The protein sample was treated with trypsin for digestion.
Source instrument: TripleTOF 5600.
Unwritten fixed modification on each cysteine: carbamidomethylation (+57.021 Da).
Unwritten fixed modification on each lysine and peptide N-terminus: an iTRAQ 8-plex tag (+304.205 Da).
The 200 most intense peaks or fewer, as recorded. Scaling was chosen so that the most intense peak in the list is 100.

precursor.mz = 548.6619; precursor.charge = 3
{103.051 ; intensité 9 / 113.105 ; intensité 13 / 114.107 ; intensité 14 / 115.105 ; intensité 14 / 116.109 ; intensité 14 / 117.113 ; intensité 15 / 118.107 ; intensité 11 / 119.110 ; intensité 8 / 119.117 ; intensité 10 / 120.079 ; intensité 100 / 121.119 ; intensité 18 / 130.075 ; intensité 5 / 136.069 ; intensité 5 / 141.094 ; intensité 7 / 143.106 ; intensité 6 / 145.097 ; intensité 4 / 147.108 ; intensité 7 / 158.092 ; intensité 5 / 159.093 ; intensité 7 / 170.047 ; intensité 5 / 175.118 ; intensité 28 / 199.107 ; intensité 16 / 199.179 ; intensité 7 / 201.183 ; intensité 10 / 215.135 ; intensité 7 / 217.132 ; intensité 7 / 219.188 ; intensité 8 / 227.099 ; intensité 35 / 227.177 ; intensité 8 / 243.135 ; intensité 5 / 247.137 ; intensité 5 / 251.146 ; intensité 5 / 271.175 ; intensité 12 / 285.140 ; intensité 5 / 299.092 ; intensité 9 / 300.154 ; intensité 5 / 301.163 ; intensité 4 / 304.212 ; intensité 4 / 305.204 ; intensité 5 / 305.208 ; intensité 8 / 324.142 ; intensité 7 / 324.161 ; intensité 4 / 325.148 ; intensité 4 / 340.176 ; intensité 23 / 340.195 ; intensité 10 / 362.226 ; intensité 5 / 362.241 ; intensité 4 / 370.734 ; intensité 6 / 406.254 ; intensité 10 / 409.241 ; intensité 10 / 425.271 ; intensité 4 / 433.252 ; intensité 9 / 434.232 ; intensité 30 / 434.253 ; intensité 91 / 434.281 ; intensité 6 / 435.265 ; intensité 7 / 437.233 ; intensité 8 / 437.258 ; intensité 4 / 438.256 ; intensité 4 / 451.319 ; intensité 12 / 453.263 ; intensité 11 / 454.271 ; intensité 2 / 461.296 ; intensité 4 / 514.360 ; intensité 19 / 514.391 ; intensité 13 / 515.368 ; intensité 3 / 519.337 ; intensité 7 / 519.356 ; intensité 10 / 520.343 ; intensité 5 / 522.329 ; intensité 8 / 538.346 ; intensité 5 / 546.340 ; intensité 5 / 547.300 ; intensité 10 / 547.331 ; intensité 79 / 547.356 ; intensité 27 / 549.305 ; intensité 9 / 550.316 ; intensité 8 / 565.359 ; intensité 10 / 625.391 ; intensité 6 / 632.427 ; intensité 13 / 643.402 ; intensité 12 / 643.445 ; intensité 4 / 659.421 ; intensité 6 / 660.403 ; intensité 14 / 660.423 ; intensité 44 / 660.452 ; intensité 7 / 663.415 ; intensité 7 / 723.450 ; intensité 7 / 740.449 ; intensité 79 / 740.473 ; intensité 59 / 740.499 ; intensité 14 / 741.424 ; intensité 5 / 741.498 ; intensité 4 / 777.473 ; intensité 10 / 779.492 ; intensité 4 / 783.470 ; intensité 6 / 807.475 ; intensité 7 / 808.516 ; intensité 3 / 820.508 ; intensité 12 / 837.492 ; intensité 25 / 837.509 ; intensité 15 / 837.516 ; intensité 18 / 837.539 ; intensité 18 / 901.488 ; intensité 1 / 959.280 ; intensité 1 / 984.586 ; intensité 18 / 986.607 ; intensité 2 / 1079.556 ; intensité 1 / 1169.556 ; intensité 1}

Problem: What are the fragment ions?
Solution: 113.105 reporter ion, 114.107 reporter ion, 115.105 reporter ion, 116.109 reporter ion, 117.113 reporter ion, 118.107 reporter ion, 119.110 reporter ion, 119.117 reporter ion, 121.119 reporter ion, 158.092 y1-NH3, 175.118 y1, 271.175 y2-NH3, 305.208 whole tag, 362.226 y6-NH3++, 370.734 y6++, 406.254 a1, 434.253 b1, 437.233 internal PPEL, 453.263 internal PELL, 454.271 internal PELL M+1, 514.360 y4, 515.368 y4 M+1, 519.337 a2, 550.316 internal PPELL, 625.391 y5-H2O, 632.427 a3, 643.402 y5, 660.423 b3, 723.450 y6-NH3, 740.473 y6, 779.492 a4, 807.475 b4, 820.508 y7-NH3, 837.516 y7, 984.586 y8

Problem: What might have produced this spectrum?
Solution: ELIFPPELLLR - near certain, 99%